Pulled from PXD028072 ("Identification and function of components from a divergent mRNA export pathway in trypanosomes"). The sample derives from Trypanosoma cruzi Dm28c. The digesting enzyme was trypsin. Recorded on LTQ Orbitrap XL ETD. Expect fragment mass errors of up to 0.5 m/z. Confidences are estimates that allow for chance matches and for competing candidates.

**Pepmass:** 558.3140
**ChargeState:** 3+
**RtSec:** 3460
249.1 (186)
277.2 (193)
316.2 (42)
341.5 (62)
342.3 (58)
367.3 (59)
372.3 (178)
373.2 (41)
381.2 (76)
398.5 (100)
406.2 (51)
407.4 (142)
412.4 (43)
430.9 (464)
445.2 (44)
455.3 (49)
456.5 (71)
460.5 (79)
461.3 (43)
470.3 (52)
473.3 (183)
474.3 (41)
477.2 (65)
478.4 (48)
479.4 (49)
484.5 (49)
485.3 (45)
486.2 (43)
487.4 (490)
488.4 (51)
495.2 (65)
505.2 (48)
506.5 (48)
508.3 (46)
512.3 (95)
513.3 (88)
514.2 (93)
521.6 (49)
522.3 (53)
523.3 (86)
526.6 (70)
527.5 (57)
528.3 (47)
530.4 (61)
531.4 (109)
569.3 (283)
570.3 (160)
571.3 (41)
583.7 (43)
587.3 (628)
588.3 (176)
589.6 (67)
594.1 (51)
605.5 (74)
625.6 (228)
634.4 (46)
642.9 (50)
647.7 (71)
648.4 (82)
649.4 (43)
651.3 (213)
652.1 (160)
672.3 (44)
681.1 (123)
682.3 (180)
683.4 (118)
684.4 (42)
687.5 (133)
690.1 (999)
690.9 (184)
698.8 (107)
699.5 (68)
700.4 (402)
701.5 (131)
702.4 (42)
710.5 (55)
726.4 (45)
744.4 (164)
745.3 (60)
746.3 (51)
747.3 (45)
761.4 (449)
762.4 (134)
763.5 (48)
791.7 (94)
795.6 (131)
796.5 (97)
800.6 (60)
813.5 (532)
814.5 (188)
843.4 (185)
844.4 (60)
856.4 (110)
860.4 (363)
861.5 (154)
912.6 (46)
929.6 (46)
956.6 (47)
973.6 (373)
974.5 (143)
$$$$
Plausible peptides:
#1 YLEAGNIVLLNTPAGK	very strong
Modified residues: none
Elemental formula: C76H125N19O23
Mass error: +0.4 ppm
Explained intensity: 61%
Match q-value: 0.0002
Protein match: Cytoskeleton-associated protein CAP5.5 (TCDM_05540, V5DES7)
Protein's organism: Trypanosoma cruzi
Measured neutral mass: 1671.920 Da
Order not shown by the fragments: Y1-L2, G5-N6, P13-K16
Labelled peaks: a2 at 249.1 | b2 at 277.2 | y4 at 372.3 | y4 isotope at 373.2 | b3 at 406.2 | y8++ at 407.4 | b8++ at 430.9 | y5-H2O at 455.3 | y5 at 473.3 | y5 isotope at 474.3 | b4 at 477.2 | b9++ at 487.4 | y6-H2O at 569.3 | y6 at 587.3 | y6 isotope at 588.3 | y13++ at 634.4 | b6 at 648.4 | b6 isotope at 649.4 | b12++ at 651.3 | y14-H2O++ at 690.1 | y14++ at 698.8 | y7 at 700.4 | y7 isotope at 701.5 | b7-NH3 at 744.4 | b7-NH3 isotope at 745.3 | b7 at 761.4 | b7 isotope at 762.4 | y8 at 813.5 | y8 isotope at 814.5 | b8 at 860.4 | b8 isotope at 861.5 | y9 at 912.6 | b9 at 973.6 | b9 isotope at 974.5